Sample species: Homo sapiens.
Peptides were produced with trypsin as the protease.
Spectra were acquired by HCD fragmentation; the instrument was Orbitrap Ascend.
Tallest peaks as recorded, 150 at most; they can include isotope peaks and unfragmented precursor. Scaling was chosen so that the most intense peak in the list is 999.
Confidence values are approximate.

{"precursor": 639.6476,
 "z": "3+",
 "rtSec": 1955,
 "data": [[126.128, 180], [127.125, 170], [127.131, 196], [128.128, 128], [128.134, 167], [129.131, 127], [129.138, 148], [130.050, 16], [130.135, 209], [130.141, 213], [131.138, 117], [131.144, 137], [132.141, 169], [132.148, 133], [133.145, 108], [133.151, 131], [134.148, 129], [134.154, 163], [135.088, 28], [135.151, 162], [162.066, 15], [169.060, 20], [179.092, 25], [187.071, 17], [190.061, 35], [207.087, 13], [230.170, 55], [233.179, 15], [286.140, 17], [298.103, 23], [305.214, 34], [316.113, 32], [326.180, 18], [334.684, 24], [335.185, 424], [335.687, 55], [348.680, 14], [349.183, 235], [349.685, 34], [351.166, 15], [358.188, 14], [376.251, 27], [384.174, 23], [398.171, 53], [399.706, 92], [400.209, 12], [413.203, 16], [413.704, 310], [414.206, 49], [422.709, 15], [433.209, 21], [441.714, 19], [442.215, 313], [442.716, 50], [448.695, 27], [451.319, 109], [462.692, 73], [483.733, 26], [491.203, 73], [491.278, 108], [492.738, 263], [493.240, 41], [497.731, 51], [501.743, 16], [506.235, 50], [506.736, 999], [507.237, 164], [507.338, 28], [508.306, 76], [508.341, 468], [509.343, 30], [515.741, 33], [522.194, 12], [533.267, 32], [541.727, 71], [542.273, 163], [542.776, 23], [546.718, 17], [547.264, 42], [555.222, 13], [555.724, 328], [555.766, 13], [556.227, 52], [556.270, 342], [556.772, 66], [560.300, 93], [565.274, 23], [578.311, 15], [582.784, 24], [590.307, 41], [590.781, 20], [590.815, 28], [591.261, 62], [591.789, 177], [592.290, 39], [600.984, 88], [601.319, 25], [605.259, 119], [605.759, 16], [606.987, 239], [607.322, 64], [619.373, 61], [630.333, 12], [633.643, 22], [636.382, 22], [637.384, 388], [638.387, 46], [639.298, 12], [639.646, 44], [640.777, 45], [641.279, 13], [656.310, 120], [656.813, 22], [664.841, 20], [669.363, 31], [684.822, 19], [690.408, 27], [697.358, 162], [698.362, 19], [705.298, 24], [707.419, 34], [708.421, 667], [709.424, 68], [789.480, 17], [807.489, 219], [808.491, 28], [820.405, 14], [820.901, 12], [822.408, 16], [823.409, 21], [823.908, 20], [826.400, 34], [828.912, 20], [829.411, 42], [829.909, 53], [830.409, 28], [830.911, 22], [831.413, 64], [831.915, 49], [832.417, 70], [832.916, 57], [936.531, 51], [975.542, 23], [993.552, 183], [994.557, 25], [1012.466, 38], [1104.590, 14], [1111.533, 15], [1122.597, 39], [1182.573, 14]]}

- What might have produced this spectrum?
  [TMTpro]-ADS[Phospho]HEGEVAEGK[TMTpro] (0.99)

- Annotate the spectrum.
  126.128 (reporter ion), 127.125 (reporter ion), 127.131 (reporter ion), 128.128 (reporter ion), 128.134 (reporter ion), 129.131 (reporter ion), 129.138 (reporter ion), 130.135 (reporter ion), 130.141 (reporter ion), 131.138 (reporter ion), 131.144 (reporter ion), 132.141 (reporter ion), 132.148 (reporter ion), 133.145 (reporter ion), 133.151 (reporter ion), 134.148 (reporter ion), 134.154 (reporter ion), 135.151 (reporter ion), 169.060 (internal EG-H2O), 187.071 (internal EG), 286.140 (internal GEV), 298.103 (internal EGE-H2O), 305.214 (whole tag), 316.113 (internal EGE), 349.183 (b(4)-H3PO4²⁺), 349.685 (b(4)-H3PO4²⁺ M+1), 376.251 (b(1)), 398.171 (b(4)²⁺), 413.704 (b(5)-H3PO4²⁺), 414.206 (b(5)-H3PO4²⁺ M+1), 442.215 (b(6)-H3PO4²⁺), 442.716 (b(6)-H3PO4²⁺ M+1), 451.319 (y(1)), 462.692 (b(5)²⁺), 491.203 (b(6)²⁺), 491.278 (b(2)), 506.736 (b(7)-H3PO4²⁺), 507.237 (b(7)-H3PO4²⁺ M+1), 508.341 (y(2)), 509.343 (y(2) M+1), 546.718 (b(7)-H2O²⁺), 555.724 (b(7)²⁺), 556.227 (b(7)²⁺ M+1), 556.270 (b(8)-H3PO4²⁺), 556.772 (b(8)-H3PO4²⁺ M+1), 560.300 (b(3)-H3PO4), 591.789 (b(9)-H3PO4²⁺), 592.290 (b(9)-H3PO4²⁺ M+1), 605.259 (b(8)²⁺), 605.759 (b(8)²⁺ M+1), 606.987 (parent-H3PO4³⁺), 607.322 (parent-H3PO4³⁺ M+1), 619.373 (y(3)-H2O), 630.333 (y(9)²⁺), 633.643 (parent-H2O³⁺), 637.384 (y(3)), 638.387 (y(3) M+1), 639.646 (parent³⁺), 656.310 (b(10)-H3PO4²⁺), 656.813 (b(10)-H3PO4²⁺ M+1), 664.841 (y(10)-H3PO4²⁺), 684.822 (b(11)-H3PO4²⁺), 690.408 (y(4)-H2O), 697.358 (b(4)-H3PO4), 698.362 (b(4)-H3PO4 M+1), 705.298 (b(10)²⁺), 708.421 (y(4)), 709.424 (y(4) M+1), 789.480 (y(5)-H2O), 807.489 (y(5)), 808.491 (y(5) M+1), 826.400 (b(5)-H3PO4), 936.531 (y(6)), 975.542 (y(7)-H2O), 993.552 (y(7)), 994.557 (y(7) M+1), 1012.466 (b(7)-H3PO4), 1104.590 (y(8)-H2O), 1111.533 (b(8)-H3PO4), 1122.597 (y(8)), 1182.573 (b(9)-H3PO4)

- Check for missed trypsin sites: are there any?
  None.

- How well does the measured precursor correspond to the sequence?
  By calculation the m/z is 639.6464, which means an error of +1.9 ppm.